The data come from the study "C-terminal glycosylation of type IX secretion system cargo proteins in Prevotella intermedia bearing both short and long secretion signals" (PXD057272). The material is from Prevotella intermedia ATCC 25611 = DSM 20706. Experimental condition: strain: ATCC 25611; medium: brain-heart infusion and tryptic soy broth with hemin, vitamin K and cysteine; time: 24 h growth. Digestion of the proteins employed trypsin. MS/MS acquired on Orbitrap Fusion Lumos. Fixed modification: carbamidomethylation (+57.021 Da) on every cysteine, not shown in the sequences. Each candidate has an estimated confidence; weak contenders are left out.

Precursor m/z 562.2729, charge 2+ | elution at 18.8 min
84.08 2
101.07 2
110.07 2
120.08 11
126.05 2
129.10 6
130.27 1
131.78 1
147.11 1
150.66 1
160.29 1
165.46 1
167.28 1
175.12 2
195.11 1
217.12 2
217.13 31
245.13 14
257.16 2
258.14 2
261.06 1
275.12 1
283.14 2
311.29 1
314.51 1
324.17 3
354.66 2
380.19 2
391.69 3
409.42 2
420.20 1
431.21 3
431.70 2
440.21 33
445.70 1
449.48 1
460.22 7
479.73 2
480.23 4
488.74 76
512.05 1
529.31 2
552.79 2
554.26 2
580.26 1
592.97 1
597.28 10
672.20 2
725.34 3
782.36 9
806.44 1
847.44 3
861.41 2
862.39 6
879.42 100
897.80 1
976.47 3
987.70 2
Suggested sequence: FPPGQHGNNR - 99%
Calculated monoisotopic mass: 1122.5319 Da
Explained intensity: 85%
From protein: Small ribosomal subunit protein uS4 (rpsD, A0A0H5BM77)
Observed mass: 1122.531 Da
Specificity: one end was not made by the enzyme
Order not fixed by the main ion series: G7-N9
Interpreted peaks: immonium Q at 101.07, immonium H at 110.07, immonium F at 120.08, y1 at 175.12, internal-PP at 195.11, a2 at 217.13, b2 at 245.13, internal-PGQ at 283.14, b3-H2O at 324.17, y6-NH3++ at 354.66, internal-PPGQ at 380.19, y7++ at 391.69, internal-PGQH at 420.20, y8-NH3++ at 431.70, y8++ at 440.21, y4 at 460.22, y9-NH3++ at 480.23, y9++ at 488.74, y5 at 597.28, y6 at 725.34, y7 at 782.36, y8-NH3 at 862.39, y8 at 879.42, y9 at 976.47